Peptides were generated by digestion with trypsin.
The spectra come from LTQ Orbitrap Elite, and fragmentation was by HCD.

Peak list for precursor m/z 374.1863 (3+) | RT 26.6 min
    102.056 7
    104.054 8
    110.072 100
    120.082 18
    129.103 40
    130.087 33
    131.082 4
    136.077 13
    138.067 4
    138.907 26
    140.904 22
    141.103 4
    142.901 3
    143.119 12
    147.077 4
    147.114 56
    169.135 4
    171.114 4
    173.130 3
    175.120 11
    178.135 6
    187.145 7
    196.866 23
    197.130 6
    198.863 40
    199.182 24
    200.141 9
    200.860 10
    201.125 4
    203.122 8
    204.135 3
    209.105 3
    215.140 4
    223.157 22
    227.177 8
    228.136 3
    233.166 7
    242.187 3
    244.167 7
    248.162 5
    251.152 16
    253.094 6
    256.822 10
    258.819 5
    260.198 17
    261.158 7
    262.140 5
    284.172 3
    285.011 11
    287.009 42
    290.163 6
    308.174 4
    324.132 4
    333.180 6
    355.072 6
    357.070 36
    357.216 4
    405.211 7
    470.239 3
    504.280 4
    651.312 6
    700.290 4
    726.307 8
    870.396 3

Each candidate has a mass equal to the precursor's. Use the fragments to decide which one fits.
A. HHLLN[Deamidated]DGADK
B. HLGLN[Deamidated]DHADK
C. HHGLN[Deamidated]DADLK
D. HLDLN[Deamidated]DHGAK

HLGLN[Deamidated]DHADK, labeled B. Matching the b and y ions to the spectrum gives 5 for A, 9 for B, 3 for C and 3 for D.

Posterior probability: 0.98
Explained peaks:
  110.072 immonium H
  147.114 y1
  129.103 y1-H2O
  130.087 y1-NH3
  223.157 a2
  251.152 b2
  651.312 b6
  290.163 b3-H2O
  333.180 y3
  262.140 y2
  324.132 int(DHA)
  700.290 y6
  308.174 b3
  870.396 y8
  470.239 y4